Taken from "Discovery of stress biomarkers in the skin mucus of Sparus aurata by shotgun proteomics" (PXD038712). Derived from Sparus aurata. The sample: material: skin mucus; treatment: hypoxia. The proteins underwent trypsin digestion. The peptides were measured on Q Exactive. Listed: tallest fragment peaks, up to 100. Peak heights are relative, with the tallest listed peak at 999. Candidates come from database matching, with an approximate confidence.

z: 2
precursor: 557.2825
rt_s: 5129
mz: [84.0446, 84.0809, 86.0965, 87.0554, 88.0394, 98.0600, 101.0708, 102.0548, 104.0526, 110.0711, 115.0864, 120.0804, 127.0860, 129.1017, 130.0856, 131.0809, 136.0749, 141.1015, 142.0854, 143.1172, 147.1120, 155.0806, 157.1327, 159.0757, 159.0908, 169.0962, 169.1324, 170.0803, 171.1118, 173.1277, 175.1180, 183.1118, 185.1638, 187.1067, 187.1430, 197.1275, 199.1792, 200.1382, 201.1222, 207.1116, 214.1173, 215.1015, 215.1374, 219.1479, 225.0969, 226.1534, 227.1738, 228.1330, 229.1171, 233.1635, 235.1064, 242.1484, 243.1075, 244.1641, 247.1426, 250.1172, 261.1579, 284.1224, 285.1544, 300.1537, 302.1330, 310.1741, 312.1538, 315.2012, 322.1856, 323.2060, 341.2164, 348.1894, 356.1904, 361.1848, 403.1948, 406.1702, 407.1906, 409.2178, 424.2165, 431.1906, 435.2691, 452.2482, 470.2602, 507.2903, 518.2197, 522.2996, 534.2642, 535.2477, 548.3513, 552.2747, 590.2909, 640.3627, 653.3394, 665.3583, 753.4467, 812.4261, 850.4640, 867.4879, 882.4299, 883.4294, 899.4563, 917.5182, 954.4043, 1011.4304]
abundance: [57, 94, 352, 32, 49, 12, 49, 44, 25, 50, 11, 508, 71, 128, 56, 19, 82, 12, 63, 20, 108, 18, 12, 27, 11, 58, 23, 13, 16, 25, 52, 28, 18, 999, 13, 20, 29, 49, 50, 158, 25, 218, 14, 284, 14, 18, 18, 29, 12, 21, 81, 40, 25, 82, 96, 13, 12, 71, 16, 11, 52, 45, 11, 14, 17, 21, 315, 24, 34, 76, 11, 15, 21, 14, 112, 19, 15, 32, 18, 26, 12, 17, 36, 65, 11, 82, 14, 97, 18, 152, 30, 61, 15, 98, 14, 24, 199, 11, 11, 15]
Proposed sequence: DVSFLQNYK [0.99]
Theoretical neutral mass: 1112.5502 Da; Mass error: +0.2 ppm; Matched intensity: 63%; Bonds covered: 7 of 8; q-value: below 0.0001
Labelled peaks:
147.1120  y1
310.1741  y2
424.2165  y3
552.2747  y4
665.3583  y5
812.4261  y6
899.4563  y7
215.1015  b2
302.1330  b3
129.1017  y1-H2O
130.0856  y1-NH3
407.1906  y3-NH3
534.2642  y4-H2O
535.2477  y4-NH3
882.4299  y7-NH3
284.1224  b3-H2O
431.1906  b4-H2O
88.0394  a1
187.1067  a2
207.1116  int SF-CO
233.1635  int FL-CO
235.1064  int SF
242.1484  int LQ
243.1075  int QN
261.1579  int FL
348.1894  int SFL
356.1904  int LQN
406.1702  int QNY
84.0446  Q-NH3 immonium
84.0809  K-NH3 immonium
86.0965  L/I immonium
87.0554  N immonium
101.0708  Q immonium
120.0804  F immonium
136.0749  Y immonium
Another precursor seems to contribute: FVNLGIEPPK [z=2] - y2 244.1641, b2 247.1426, y3 341.2164, b3 361.1848, y4 470.2602, y6 640.3627, y7 753.4467, y8 867.4879